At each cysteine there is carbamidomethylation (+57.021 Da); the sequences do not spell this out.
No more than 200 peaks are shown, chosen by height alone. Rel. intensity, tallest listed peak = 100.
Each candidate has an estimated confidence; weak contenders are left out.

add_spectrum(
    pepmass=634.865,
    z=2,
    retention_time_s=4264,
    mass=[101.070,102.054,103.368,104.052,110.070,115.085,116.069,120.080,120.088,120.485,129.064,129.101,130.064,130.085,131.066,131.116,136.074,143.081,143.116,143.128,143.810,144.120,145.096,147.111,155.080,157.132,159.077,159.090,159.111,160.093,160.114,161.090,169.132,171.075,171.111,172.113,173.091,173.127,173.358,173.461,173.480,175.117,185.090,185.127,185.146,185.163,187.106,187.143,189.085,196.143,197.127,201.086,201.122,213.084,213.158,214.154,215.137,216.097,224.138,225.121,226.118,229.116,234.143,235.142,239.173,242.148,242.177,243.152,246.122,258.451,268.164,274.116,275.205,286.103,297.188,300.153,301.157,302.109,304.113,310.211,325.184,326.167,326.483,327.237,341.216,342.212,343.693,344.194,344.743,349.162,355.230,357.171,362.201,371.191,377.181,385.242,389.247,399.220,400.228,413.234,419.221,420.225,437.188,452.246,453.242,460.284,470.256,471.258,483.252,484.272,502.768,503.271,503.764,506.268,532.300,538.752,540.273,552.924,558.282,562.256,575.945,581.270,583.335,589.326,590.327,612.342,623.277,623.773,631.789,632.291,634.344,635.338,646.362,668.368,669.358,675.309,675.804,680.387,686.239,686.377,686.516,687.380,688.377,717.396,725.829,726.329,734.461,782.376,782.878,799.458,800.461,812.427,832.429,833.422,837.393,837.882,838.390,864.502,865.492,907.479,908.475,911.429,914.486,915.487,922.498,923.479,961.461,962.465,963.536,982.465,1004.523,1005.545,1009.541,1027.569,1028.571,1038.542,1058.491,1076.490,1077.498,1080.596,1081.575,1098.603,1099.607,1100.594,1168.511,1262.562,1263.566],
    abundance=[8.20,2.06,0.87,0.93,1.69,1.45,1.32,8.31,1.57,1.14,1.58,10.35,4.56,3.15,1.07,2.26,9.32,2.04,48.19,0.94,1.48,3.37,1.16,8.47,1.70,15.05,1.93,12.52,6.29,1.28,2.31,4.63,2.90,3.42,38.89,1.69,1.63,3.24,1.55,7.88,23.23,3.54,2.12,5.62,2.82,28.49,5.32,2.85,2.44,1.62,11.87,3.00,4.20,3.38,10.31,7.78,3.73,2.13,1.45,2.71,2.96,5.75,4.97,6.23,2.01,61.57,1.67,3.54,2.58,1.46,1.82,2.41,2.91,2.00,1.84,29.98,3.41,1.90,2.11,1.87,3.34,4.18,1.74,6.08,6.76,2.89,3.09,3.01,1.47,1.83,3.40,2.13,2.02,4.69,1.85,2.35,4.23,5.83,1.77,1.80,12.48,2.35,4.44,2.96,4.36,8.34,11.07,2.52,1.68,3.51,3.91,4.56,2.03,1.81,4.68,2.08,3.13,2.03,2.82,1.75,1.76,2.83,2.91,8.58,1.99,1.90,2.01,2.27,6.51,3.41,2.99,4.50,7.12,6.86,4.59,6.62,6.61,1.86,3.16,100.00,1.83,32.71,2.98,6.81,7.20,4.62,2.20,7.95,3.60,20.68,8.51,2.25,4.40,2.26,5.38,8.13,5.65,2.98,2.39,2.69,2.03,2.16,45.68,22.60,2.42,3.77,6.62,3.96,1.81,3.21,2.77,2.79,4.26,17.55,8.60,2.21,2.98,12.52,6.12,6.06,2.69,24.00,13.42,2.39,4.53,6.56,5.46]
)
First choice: AVAIDLPGLGQSK (99%)
Theoretical neutral mass: 1267.7136 Da | Explained intensity: 57% | Cleavages seen: 11 of 12 | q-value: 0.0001 | Source protein: Putative protein-lysine deacylase ABHD14B (ROHU_034372, A0A498L5N4) | Taxon: Labeo rohita | Neutral mass: 1267.715 Da | Stretches of unproven order: A1-V2
What each peak is:
101.070 Q immonium
129.101 y(1)-H2O+
130.085 y(1)-NH3+
143.116 a(2)+
144.120 a(2)+ isotope
147.111 y(1)+
155.080 PG internal
157.132 AI-CO internal
171.111 b(2)+
172.113 b(2)+ isotope
185.127 AI internal
201.122 ID-CO internal
214.154 a(3)+
216.097 QS internal
224.138 b(3)-H2O+
229.116 ID internal
234.143 y(2)+
242.148 b(3)+
243.152 b(3)+ isotope
268.164 LPG internal
300.153 AID internal
301.157 AID internal isotope
325.184 PGLG internal
326.167 DLP internal
327.237 a(4)+
343.693 y(7)++
355.230 b(4)+
362.201 y(3)+
399.220 VAID internal
413.234 AIDL internal
419.221 y(4)+
420.225 y(4)+ isotope
452.246 b(5)-H2O+
453.242 PGLGQ internal
470.256 b(5)+
471.258 b(5)+ isotope
532.300 y(5)+
540.273 PGLGQS internal
583.335 b(6)+
589.326 y(6)+
590.327 y(6)+ isotope
668.368 y(7)-H2O+
680.387 b(7)+
686.377 y(7)+
687.380 y(7)+ isotope
688.377 y(7)+ 2nd isotope
799.458 y(8)+
800.461 y(8)+ isotope
914.486 y(9)+
915.487 y(9)+ isotope
1027.569 y(10)+
1028.571 y(10)+ isotope
1080.596 y(11)-H2O+
1081.575 y(11)-NH3+
1098.603 y(11)+
1099.607 y(11)+ isotope

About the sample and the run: In terms of species, the sample is from Labeo rohita. Proteins were cut into peptides with trypsin. The mass spectrometer used was Orbitrap Fusion, with HCD as the fragmentation method.